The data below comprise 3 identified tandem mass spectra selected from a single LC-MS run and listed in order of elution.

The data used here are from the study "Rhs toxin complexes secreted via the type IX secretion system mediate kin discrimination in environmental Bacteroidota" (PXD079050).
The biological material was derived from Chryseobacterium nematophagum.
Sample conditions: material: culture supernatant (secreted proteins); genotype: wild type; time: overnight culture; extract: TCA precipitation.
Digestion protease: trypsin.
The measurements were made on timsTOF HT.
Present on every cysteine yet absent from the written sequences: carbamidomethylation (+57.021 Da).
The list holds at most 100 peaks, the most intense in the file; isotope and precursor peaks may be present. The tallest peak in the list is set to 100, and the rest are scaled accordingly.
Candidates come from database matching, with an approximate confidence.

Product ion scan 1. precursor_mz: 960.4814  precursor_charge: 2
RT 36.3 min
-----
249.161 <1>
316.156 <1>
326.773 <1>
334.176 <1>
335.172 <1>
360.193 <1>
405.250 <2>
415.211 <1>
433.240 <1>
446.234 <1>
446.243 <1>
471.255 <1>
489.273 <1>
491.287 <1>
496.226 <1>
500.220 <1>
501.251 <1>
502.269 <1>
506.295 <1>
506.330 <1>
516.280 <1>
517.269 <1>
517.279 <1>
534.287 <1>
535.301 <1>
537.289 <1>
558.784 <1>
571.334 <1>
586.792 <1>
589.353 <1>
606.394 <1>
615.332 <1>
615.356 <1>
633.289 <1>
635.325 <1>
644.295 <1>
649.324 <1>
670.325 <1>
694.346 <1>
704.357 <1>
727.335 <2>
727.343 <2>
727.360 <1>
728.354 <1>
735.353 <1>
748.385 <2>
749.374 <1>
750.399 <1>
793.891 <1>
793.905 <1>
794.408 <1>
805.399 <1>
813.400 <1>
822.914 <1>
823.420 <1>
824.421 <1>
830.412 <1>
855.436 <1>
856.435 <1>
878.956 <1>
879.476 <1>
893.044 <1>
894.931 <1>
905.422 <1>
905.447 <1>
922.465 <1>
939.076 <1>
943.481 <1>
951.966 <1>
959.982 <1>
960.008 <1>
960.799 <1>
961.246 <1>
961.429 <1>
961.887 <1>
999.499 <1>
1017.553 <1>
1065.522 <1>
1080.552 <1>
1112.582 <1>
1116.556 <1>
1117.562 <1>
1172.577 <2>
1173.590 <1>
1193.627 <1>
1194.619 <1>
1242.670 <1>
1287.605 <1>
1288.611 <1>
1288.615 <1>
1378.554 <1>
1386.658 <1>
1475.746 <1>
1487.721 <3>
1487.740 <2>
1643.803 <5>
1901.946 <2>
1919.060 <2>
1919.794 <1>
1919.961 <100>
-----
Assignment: YIGVTVDGPYKPEYYR [90%]
Taxon: Chryseobacterium nematophagum
Fragment ions:
  249.161 a2
  334.176 b3
  501.251 y3
  516.280 b5-H2O
  586.792 y9++
  615.356 b6-H2O
  727.343 y5
  735.353 y12-H2O++
  748.385 b7
  793.905 y13++
  794.408 y13++ M+1
  813.400 y14-H2O++
  855.436 y6
  856.435 y6 M+1
  878.956 y15++
  951.966 precursor-NH3++
  1065.522 b10
  1172.577 y9
  1173.590 y9 M+1
  1193.627 b11
  1287.605 y10
  1288.611 y10 M+1
  1288.615 y10 M+1
  1487.721 y12
  1643.803 y14
  1919.961 precursor

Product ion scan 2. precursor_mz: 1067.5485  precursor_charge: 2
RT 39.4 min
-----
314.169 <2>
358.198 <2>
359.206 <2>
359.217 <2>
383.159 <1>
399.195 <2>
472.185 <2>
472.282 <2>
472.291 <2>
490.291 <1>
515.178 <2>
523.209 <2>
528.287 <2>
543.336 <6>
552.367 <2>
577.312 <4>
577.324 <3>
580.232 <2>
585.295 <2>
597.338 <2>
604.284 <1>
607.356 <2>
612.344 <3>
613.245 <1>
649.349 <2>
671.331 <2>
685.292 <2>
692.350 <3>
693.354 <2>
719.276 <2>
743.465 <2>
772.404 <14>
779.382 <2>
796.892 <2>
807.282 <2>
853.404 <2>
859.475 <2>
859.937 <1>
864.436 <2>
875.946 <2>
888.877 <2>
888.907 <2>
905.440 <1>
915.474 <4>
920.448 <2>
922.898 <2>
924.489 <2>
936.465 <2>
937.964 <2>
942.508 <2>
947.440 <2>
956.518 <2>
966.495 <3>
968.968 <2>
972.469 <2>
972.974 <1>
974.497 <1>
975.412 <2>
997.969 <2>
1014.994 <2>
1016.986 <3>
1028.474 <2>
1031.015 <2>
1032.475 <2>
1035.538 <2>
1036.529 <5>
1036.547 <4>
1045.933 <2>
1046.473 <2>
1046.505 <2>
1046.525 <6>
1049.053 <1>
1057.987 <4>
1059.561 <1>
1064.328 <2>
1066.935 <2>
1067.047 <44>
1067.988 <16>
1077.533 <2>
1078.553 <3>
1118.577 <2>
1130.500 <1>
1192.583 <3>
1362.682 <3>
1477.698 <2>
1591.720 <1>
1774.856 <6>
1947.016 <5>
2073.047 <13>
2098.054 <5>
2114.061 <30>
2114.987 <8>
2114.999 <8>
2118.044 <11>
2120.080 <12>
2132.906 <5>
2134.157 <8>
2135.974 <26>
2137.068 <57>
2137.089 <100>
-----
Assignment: MKVLANDGLDQSGIDSLTEK [90%]
Fragment ions:
  359.206 b3
  472.282 y4-H2O
  472.291 b4
  490.291 y4
  543.336 b5
  577.324 y5
  692.350 y6
  693.354 y6 M+1
  772.404 b7
  779.382 b15++
  924.489 b9-H2O
  937.964 y18++
  942.508 b9
  1077.533 y10
  1192.583 y11
  1362.682 y13
  1477.698 y14
  1591.720 y15

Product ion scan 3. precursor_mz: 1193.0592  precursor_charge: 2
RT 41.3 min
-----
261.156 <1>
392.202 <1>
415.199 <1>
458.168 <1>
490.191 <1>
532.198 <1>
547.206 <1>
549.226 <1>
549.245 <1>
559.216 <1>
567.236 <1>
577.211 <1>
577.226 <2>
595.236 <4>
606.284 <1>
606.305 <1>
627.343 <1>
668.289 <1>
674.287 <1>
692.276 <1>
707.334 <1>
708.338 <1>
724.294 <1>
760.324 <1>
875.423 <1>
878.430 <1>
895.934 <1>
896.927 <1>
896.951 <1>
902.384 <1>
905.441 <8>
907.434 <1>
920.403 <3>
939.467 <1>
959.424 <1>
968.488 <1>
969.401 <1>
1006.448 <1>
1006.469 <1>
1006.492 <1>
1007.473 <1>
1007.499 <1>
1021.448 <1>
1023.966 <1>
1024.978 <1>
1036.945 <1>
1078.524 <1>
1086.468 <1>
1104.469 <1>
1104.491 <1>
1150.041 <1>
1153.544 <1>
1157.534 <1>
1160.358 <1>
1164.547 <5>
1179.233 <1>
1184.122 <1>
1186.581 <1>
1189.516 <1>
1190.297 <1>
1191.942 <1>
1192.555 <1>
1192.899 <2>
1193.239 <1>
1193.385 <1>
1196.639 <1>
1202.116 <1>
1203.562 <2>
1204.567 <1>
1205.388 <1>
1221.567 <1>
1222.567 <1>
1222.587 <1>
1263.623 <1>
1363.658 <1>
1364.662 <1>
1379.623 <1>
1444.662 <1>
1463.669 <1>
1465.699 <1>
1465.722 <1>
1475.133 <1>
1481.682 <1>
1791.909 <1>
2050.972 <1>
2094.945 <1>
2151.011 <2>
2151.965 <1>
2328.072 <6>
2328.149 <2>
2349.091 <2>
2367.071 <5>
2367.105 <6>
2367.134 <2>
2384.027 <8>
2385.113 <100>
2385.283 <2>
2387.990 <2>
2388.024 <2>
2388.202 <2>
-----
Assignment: SFTDGSPDITTVSATPTTDVMNK [90%]
Taxon: Chryseobacterium nematophagum
Fragment ions:
  261.156 y2
  490.191 b5-H2O
  577.226 b6-H2O
  595.236 b6
  707.334 y6
  708.338 y6 M+1
  902.384 b9-H2O
  905.441 y8
  920.403 b9
  939.467 y18++
  1006.492 y9
  1007.499 y9 M+1
  1021.448 b10
  1104.491 b11-H2O
  1164.547 y11
  1203.562 b12-H2O
  1204.567 b12-H2O M+1
  1221.567 b12
  1263.623 y12
  1379.623 b14
  1465.722 y14
  2151.011 y21
  2385.113 precursor